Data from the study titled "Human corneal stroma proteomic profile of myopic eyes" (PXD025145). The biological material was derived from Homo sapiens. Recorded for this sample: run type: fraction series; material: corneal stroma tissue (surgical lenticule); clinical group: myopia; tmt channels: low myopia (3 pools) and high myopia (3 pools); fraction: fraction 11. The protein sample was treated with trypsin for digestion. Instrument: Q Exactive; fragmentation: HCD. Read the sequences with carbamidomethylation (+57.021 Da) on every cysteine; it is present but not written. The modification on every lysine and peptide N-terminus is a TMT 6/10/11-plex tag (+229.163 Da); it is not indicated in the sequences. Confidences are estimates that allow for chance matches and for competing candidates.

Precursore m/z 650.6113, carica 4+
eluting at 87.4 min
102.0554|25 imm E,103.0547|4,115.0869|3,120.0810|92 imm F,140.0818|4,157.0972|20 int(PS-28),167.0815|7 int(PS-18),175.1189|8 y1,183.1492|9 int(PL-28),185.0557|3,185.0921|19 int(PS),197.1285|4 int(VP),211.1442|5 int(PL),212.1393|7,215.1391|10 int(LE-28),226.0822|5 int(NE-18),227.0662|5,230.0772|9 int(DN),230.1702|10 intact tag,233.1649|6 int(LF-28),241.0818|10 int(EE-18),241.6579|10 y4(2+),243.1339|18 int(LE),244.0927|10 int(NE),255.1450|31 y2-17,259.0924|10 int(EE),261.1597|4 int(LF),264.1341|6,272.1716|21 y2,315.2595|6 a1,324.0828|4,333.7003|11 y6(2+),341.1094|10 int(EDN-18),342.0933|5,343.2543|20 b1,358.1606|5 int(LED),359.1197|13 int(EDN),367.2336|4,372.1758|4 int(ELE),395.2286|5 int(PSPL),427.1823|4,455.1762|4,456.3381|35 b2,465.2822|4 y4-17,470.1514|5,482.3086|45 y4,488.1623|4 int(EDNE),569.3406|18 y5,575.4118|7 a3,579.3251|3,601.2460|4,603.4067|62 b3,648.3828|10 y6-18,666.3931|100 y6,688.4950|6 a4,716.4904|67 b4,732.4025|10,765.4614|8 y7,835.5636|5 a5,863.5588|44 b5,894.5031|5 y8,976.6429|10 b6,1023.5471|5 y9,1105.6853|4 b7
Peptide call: LLFLFLEDNELEEVPSPLPR
Certainty: 99%
Other contenders: none
Mods: only the fixed ones; Chemical formula: C119[13C]4H192N25[15N]O35; Share of listed intensity explained: 92%; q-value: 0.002